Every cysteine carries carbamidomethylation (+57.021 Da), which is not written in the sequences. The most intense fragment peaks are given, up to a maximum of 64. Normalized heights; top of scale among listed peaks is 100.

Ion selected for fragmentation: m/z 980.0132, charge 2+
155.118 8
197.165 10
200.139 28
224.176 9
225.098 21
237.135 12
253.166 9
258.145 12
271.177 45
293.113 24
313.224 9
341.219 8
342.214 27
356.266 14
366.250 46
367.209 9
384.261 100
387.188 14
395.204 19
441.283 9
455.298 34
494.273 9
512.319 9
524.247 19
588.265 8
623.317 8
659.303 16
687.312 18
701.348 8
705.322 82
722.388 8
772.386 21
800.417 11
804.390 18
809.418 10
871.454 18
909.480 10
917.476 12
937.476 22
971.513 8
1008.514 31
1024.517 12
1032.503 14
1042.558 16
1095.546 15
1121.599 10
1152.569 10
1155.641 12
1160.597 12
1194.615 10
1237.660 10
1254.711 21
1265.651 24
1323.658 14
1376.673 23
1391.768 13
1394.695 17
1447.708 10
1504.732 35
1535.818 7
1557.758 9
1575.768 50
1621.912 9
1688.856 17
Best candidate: AAKIAGASEKDIVHSGLEY
Estimated probability: 99%
Molecular formula: C86H139N23O29 | Monoisotopic mass: 1958.0109 Da | Error: +0.5 ppm | Share of listed intensity explained: 65% | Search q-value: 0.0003 | Species: Caenorhabditis elegans | Observed mass: 1958.012 Da
Assigned peaks: 705.322 [y6], 804.390 [y7], 917.476 [y8], 1032.503 [y9], 1160.597 [y10], 1376.673 [y12], 1447.708 [y13], 1504.732 [y14], 1575.768 [y15], 1688.856 [y16], 271.177 [b3], 384.261 [b4], 455.298 [b5], 512.319 [b6], 1042.558 [b11], 1155.641 [b12], 1254.711 [b13], 1391.768 [b14], 1535.818 [b16], 293.113 [y2-H2O], 687.312 [y6-H2O], 1557.758 [y15-H2O], 253.166 [b3-H2O], 366.250 [b4-H2O], 356.266 [a4], 200.139 [int AK], 225.098 [int HS], 237.135 [int VH], 258.145 [int EK], 313.224 [int AKI], 387.188 [int SGLE], 395.204 [int HSGL]

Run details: Sample organism: Caenorhabditis elegans. The sample: strain: syp-4::ha(ie29); gfp::cosa-1(meIs8); genotype: HA-tagged SYP-4, GFP-tagged COSA-1; material: meiotic nuclei from germline; time: young adult (48 hours after L1); medium: peptone-enriched nematode growth medium with E. coli OP50; treatment: bait: anti-HA antibody (SYP-4::HA); extract: anti-HA immunoprecipitation, in-gel digestion. The proteins had been digested by chymotrypsin.